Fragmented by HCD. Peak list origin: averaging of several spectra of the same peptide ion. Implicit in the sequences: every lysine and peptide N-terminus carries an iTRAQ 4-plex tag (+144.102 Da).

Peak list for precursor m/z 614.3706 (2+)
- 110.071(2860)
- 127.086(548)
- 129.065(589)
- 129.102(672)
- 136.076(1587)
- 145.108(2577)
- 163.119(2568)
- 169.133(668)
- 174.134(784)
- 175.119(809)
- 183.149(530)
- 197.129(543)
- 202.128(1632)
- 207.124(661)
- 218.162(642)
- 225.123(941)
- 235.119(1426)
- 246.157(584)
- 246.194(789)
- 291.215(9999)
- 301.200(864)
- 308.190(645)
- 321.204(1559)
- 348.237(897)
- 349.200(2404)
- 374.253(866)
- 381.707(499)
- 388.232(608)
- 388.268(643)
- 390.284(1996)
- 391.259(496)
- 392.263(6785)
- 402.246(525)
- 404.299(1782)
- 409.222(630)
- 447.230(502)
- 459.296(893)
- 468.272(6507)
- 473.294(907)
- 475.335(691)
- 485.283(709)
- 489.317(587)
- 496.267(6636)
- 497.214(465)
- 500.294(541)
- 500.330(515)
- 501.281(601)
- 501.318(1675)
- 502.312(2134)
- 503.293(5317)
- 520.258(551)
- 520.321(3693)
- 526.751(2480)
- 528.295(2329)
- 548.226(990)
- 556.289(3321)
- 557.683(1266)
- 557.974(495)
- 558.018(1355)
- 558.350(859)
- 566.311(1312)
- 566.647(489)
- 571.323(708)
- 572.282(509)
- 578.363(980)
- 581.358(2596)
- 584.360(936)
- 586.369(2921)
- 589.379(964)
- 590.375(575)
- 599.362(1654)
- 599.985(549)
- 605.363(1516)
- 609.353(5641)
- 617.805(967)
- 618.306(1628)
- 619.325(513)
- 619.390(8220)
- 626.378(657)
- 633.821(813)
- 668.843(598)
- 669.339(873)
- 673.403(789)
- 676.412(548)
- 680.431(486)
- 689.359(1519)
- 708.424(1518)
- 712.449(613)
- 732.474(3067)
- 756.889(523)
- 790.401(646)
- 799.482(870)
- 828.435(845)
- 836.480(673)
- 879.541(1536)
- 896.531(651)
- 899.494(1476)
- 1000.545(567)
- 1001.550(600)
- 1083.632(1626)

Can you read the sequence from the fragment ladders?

At charge 2+, a precursor m/z of 614.3706 gives a neutral mass of 1226.727 Da.

y series read C-terminus first; origin at water plus a proton (19.018):
y1 291.215: +272.197 = K(+144.10)
y2 392.263: +101.048 = T
y3 520.321: +128.058 = Q
y4 619.390: +99.069 = V
y5 732.474: +113.084 = L/I
y6 879.541: +147.067 = F
From the end of the y ladder to the whole peptide (MH+): 348.19 = a mass that would fit F + G, after taking off the terminal +144.10

b ions: N-terminus first, starting mass one proton (1.007):
b1 202.128: +201.121 = G with the terminal +144.10
b2 349.200: +147.072 = F
b3 496.267: +147.067 = F
b4 609.353: +113.086 = L/I
b5 708.424: +99.071 = V
b6 836.480: +128.056 = Q
Delta mass, final b ion to full peptide (MH+ minus water): 373.24 = a mass that would fit K(+144.10) + T

matched_peptide = GFFLVQTK; calculated_mass = 1226.727 Da. Caveat: nothing in these steps tells L from I.

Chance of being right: 99%
Interpreted peaks: y1 291.22 | y4 619.39 | y2 392.26 | b3 496.27 | a3 468.27 | b4 609.35 | y3-NH3 503.29 | y3 520.32 | y5 732.47 | a4 581.36 | intact tag 145.11 | b2 349.20 | y3-H2O 502.31 | b1 202.13 | a2 321.20 | y6 879.54 | b5 708.42 | precursor-H2O(2+) 605.36 | y2-H2O 374.25 | a1 174.13 | b6 836.48 | a5 680.43